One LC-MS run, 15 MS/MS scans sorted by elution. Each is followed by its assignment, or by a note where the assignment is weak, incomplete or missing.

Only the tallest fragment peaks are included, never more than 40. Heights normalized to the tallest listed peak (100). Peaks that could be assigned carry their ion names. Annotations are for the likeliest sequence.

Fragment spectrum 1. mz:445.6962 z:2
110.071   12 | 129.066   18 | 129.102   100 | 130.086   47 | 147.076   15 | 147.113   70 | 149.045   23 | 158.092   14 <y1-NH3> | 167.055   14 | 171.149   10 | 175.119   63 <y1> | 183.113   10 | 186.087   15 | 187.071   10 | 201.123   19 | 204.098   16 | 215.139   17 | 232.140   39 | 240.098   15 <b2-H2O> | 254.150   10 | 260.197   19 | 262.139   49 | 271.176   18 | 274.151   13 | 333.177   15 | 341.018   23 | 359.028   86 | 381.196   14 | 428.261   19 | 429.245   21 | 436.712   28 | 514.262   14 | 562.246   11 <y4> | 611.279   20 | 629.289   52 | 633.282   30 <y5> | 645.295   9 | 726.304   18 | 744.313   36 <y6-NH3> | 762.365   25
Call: EQAEEER
Probability: 0.95
Runners-up: none found

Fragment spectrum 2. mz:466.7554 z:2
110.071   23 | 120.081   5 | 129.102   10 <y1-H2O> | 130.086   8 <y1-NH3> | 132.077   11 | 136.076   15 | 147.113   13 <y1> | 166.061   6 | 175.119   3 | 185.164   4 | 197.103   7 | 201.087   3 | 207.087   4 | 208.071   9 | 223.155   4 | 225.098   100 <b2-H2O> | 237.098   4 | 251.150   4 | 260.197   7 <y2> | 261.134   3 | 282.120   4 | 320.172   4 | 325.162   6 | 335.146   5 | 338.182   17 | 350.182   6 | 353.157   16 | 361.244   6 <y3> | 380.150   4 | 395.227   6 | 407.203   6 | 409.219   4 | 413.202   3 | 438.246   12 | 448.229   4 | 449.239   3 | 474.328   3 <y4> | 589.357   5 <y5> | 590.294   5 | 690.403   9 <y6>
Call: NQTDLTIK
Probability: 0.99
Runners-up: none found

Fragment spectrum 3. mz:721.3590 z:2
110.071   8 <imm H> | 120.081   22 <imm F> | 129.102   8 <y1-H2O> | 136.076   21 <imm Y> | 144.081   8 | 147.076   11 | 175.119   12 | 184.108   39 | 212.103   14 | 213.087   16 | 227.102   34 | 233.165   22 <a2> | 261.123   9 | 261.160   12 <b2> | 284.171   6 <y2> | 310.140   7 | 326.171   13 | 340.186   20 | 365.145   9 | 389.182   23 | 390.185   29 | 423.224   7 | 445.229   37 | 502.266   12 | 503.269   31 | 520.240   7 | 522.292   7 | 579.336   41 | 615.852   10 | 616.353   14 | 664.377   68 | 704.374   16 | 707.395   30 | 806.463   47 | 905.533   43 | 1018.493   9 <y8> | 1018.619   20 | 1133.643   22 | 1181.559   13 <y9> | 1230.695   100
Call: IFYNTDLYQHK
Probability: 0.60
Runners-up: none found

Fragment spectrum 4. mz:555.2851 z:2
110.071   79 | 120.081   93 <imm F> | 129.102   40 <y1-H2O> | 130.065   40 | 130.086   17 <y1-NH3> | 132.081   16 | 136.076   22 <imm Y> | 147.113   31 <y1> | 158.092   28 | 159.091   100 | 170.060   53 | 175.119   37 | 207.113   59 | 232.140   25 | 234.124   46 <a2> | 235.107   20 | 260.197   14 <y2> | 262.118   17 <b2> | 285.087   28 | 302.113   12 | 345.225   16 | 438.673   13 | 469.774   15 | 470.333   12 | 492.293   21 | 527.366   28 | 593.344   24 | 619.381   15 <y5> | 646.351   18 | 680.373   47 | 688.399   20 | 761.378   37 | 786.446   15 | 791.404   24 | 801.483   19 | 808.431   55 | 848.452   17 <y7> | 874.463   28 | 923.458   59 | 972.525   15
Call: NFDNPVYLK
Probability: 0.75
Runners-up: none found

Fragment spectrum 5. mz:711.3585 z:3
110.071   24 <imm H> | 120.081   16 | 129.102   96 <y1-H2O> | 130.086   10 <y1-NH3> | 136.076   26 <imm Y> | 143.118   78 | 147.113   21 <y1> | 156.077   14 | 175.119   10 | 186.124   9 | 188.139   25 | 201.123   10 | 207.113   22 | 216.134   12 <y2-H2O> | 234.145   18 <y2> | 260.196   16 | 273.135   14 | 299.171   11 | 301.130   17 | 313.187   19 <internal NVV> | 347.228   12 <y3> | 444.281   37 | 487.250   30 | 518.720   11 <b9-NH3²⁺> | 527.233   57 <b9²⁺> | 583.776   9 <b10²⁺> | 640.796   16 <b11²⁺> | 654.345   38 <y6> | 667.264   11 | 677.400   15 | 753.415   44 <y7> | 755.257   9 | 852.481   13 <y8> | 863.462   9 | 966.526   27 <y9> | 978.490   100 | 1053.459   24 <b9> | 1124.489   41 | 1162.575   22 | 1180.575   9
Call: IKH[Carbamidomethyl]DSGDQDINVVSGYISK
Probability: 0.15
Runners-up: [Carbamidomethyl]-IKHDSGDQDINVVSGYISK 0.10

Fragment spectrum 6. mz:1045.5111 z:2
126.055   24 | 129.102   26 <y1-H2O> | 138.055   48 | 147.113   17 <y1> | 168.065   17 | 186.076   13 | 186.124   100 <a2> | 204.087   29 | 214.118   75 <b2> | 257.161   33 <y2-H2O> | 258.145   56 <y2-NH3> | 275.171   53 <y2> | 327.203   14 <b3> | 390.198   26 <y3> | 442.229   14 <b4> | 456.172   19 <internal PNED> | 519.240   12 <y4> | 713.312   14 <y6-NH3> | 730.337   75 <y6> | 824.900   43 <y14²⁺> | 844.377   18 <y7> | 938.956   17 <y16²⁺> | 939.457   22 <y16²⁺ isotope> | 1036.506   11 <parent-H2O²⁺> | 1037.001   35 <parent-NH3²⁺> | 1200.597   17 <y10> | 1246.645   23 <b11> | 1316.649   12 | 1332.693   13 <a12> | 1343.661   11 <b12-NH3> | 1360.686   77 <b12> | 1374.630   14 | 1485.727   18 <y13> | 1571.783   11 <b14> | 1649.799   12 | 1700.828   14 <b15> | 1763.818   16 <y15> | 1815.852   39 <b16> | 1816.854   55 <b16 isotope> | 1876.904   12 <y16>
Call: NVLDYGLDRVTNPNEDQK
Probability: 0.99
Runners-up: none found

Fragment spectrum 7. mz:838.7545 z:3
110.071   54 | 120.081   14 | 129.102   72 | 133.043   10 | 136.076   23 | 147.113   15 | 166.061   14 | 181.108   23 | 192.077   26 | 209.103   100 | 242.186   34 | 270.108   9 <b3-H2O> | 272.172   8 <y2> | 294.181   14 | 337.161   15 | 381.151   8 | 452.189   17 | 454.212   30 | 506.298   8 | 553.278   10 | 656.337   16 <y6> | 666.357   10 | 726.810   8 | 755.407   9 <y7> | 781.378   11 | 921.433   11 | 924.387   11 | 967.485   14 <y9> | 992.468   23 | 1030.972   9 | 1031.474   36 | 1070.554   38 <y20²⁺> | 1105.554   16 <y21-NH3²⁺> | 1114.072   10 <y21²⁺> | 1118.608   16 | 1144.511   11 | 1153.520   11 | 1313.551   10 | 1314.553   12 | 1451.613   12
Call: ASESPEELRPPGPSLPDVPGTEPR
Probability: 0.90
Runners-up: none found

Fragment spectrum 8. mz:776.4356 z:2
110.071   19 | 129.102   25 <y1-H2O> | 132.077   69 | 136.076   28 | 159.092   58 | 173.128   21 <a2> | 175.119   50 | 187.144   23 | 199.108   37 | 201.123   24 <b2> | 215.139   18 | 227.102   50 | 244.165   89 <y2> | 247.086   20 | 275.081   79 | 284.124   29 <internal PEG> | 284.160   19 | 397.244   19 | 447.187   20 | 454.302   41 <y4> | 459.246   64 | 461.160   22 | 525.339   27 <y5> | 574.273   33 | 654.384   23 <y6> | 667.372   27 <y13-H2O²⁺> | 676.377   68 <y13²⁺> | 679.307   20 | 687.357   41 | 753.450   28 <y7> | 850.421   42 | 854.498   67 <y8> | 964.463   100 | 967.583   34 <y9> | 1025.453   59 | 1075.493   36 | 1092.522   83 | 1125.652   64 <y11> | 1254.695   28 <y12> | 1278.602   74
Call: LSPEGTLTVEAPLPK
Probability: 0.99
Runners-up: none found

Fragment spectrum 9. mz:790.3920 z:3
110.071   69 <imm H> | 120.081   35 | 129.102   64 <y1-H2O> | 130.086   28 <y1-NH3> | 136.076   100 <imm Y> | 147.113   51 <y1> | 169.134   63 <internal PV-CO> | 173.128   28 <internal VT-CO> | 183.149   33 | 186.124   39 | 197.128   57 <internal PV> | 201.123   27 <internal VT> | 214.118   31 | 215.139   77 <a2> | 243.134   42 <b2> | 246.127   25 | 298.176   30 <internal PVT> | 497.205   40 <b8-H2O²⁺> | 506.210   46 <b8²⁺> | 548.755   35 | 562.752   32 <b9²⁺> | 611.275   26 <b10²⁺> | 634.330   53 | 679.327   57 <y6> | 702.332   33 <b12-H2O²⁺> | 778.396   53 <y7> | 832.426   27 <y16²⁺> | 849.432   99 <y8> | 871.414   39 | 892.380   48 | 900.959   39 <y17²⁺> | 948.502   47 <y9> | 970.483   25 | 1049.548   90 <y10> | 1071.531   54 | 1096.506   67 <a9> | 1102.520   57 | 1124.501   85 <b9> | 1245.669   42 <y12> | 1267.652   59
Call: EIYYHGEPIPVTVAVTNSTEK with a sodium ion in place of a proton (+21.982 Da); the site is not settled
Probability: 0.90
Runners-up: none found

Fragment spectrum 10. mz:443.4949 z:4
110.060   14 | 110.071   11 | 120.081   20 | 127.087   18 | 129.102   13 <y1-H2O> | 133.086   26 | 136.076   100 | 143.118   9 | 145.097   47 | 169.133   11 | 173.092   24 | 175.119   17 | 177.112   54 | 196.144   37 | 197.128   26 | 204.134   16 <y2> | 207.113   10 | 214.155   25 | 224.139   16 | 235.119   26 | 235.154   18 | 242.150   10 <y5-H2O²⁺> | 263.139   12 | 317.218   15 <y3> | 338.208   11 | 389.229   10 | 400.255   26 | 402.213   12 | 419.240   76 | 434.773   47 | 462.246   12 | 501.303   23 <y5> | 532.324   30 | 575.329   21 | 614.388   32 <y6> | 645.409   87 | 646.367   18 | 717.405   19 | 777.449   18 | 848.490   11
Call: ELELQEAELTLPSLGK isolated at M+1
Probability: 0.80
Runners-up: none found

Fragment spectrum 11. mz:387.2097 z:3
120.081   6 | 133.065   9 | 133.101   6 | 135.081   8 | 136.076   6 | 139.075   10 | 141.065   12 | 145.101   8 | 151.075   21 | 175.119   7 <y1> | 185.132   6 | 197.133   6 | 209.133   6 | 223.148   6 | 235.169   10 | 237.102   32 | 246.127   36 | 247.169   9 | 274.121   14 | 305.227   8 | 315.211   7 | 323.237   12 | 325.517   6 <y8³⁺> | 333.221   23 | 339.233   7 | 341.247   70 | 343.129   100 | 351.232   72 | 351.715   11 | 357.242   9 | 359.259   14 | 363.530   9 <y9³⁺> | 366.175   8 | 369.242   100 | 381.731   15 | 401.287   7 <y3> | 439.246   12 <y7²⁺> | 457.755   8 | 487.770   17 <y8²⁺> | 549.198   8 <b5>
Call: ANPDLPILIR with a calcium ion in place of two protons (+37.947 Da) (unlocalised)
Probability: 0.40
Runners-up: none found

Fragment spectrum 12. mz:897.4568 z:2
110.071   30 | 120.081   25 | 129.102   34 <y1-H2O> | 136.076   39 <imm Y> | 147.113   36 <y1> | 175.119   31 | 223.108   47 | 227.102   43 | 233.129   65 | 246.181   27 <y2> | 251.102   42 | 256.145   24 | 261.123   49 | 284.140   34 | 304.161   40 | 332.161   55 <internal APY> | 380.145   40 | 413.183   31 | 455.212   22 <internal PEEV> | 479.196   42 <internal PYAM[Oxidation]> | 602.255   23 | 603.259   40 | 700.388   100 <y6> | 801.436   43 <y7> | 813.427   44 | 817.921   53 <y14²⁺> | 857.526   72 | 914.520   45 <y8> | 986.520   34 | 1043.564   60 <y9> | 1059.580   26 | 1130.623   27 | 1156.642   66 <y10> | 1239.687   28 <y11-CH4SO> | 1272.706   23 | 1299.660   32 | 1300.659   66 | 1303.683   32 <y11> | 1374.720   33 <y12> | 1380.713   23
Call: SAPYAM[Oxidation]LELTPEEVVK isolated at M+1
Probability: 0.99
Runners-up: none found

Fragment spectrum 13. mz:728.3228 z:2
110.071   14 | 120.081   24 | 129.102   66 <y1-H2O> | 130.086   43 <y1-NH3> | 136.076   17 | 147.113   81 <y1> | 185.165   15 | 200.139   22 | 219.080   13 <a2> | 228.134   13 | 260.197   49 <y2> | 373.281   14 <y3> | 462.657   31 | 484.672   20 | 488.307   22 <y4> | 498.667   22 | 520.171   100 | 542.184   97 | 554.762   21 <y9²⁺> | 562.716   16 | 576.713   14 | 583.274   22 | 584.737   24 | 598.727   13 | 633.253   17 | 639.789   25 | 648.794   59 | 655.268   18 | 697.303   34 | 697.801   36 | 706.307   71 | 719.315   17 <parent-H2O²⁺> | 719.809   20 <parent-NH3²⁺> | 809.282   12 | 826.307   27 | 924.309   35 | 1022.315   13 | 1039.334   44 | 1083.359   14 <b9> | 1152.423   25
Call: DMTPEQLDDILK + a calcium ion in place of two protons (+37.947 Da) (site open)
Probability: 0.40
Runners-up: none found

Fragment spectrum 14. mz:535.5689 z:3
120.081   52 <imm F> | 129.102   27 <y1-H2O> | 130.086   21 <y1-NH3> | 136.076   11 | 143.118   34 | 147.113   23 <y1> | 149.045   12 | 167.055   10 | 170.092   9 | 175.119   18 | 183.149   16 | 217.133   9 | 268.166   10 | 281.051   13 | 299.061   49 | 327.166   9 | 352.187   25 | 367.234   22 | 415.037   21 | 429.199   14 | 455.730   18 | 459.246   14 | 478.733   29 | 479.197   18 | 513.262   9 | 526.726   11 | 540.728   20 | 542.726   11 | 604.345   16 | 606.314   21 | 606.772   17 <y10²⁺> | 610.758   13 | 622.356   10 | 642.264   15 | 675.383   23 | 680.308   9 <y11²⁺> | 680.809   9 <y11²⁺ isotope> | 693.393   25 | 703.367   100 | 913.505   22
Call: NMFPPNLVEAC[Carbamidomethyl]FK and a calcium ion in place of two protons (+37.947 Da), position not fixed by the fragments
Probability: 0.40
Runners-up: none found

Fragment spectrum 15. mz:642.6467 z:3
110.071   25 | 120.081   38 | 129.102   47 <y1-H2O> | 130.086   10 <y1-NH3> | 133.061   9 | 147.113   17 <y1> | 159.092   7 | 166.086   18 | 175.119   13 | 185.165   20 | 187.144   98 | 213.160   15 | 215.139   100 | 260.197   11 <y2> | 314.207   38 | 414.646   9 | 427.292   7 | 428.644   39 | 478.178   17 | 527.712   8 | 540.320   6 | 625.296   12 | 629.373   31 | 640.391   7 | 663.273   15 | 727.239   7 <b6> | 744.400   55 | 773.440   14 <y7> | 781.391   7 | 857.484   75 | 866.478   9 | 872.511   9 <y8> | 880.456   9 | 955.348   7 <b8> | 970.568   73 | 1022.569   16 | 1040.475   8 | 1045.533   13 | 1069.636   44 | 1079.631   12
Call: M[Oxidation]QVNAEEVVVGDLVEIK + a potassium ion in place of a proton (+37.956 Da) (site open)
Probability: 0.40
Runners-up: none found

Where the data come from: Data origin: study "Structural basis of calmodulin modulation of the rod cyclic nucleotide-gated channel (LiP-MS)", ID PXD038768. Organism of origin: Bos taurus. Sample details: material: rod outer segment membranes. For digestion, trypsin was used. Peptides were fragmented with HCD and the spectra were recorded on Orbitrap Exploris 480.